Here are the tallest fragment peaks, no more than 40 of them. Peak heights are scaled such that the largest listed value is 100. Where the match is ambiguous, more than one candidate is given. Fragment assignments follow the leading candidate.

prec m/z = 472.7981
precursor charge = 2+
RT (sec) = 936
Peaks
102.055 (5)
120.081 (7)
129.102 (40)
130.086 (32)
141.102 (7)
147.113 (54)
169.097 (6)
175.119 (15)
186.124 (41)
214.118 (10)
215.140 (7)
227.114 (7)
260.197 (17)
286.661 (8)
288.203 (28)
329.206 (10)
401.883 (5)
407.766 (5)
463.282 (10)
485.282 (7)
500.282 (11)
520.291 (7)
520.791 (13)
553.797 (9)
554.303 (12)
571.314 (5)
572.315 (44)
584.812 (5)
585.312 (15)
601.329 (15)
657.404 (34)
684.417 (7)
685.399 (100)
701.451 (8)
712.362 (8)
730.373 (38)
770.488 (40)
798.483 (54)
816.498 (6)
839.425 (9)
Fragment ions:
m/z 685.399: b6
m/z 147.113: y1
m/z 798.483: b7
m/z 572.315: b5
m/z 770.488: a7
m/z 129.102: y1-H2O
m/z 657.404: a6
m/z 130.086: y1-NH3
m/z 260.197: y2
m/z 554.303: b5-H2O
m/z 286.661: b5²⁺
m/z 701.451: y6
m/z 485.282: b4
m/z 227.114: b2-NH3
Possible peptides:
1) SRIQSLIK	0.99
Modifications: none
Theoretical neutral mass: 943.5815 Da
Precursor error: +0.2 ppm
Backbone bonds with an ion: 5 of 7
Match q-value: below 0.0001
Protein: Pseudouridine synthase (Amuc_0008, B2UL66)
Precursor neutral mass: 943.582 Da
Residues the ladder does not order: S1-R2, I3-Q4

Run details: The sample is from Akkermansia muciniphila ATCC BAA-835. Sample details: strain: MucT (ATCC BAA-835); material: cells; medium: basal medium; treatment: vehicle control; time: 21 h. Proteolysis was carried out with trypsin. The measurements used Orbitrap Exploris 480 as the mass spectrometer and HCD for fragmentation.